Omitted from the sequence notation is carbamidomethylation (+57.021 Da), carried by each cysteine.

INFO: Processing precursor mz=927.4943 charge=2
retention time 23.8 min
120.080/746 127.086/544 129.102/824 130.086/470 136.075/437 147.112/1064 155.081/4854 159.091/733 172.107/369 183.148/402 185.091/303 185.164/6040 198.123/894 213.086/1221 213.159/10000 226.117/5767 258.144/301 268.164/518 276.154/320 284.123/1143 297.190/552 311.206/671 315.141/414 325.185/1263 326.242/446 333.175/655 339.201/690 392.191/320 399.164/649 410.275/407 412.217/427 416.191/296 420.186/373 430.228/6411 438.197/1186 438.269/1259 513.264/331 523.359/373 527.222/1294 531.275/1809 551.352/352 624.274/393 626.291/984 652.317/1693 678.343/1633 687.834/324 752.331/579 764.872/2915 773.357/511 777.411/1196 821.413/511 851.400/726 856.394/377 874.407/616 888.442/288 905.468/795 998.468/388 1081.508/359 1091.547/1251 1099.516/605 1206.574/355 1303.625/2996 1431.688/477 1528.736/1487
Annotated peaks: y1 +K 147.112 | y2 +E 276.154 | y3 +G 333.175 | y4 +P 430.228 | y5 +T 531.275 | y6 +F 678.343 | y7 +V 777.411 | y8 +Q 905.468 | y9 +W 1091.547 | y10 +D 1206.574 | y11 +P 1303.625 | y11^2+ 652.317 | y12^2+ +A 687.834 | y13 +G 1431.688 | y14 +P 1528.736 | y14^2+ 764.872 | y15^2+ +L 821.413 | b2 +VL 213.159 | b3 +L 326.242 | b6 +PGA 551.352 | y1-H2O 129.102 | y1-NH3 130.086 | y2-H2O 258.144 | y4-H2O 412.217 | y5-H2O 513.264 | y8-NH3 888.442 | a2 185.164 | a6 523.359 | PG-CO internal 127.086 | PG internal 155.081 | PD-CO internal 185.091 | PD internal 213.086 | PGA internal 226.117 | LPG internal 268.164 | APD internal 284.123 | WQ internal 315.141 | LPGA internal 339.201 | PDW internal 399.164 | PGAPD internal 438.197 | PDWQ internal 527.222 | PGAPDW internal 624.274 | PDWQV internal 626.291 | PDWQVF internal 773.357 | immonium F 120.080 | immonium W 159.091
Best candidate: VLLPGAPDWQVFTPGEK, probability 99%
Molecular formula: C88H132N20O24
Calculated monoisotopic mass: 1852.9723 Da
Precursor mass error: +0.9 ppm
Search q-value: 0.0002
Stretches of unproven order: V1-L2

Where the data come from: Protein digestion was performed with trypsin. Recorded with HCD fragmentation (instrument: Q Exactive HF).